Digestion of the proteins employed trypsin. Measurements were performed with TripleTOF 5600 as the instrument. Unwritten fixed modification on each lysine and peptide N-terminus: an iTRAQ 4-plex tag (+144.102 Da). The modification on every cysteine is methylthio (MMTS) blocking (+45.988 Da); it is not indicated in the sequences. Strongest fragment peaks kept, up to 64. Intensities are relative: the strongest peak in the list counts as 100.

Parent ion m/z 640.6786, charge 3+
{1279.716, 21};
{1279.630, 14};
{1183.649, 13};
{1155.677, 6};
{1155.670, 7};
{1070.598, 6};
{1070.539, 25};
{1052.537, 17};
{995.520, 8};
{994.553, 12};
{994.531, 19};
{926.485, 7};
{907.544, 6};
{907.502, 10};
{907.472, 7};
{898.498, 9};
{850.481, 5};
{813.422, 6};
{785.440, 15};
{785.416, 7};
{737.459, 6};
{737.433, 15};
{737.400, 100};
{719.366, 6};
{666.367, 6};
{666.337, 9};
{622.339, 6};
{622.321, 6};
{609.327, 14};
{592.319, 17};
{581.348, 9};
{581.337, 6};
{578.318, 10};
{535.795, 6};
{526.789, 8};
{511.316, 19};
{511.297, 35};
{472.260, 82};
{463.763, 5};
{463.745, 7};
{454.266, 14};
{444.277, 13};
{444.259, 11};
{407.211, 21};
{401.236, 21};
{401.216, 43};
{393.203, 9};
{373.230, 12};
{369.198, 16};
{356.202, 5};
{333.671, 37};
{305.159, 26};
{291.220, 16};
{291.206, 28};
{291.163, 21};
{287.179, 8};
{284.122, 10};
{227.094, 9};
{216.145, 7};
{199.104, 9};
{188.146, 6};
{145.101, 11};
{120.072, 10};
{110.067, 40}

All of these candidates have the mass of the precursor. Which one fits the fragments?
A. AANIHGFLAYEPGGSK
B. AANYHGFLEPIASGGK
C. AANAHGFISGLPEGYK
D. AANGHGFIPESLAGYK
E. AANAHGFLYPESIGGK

Candidate C, AANAHGFISGLPEGYK.

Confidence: very strong
Ions assigned: 216.145: b1; 284.122: internal PEG; 287.179: b2; 291.220: y1; 305.159: b5++; 333.671: b6++; 369.198: y5++; 373.230: a3; 407.211: b7++; 463.745: b8++; 472.260: b4; 511.297: y3; 592.319: b11++; 609.327: b5; 622.339: y4-H2O; 666.337: b6; 737.400: y5; 785.416: a7; 813.422: b7; 850.481: y6; 898.498: a8; 907.502: y7; 926.485: b8; 994.531: y8; 995.520: b9-H2O; 1052.537: b10-H2O; 1070.539: b10; 1183.649: b11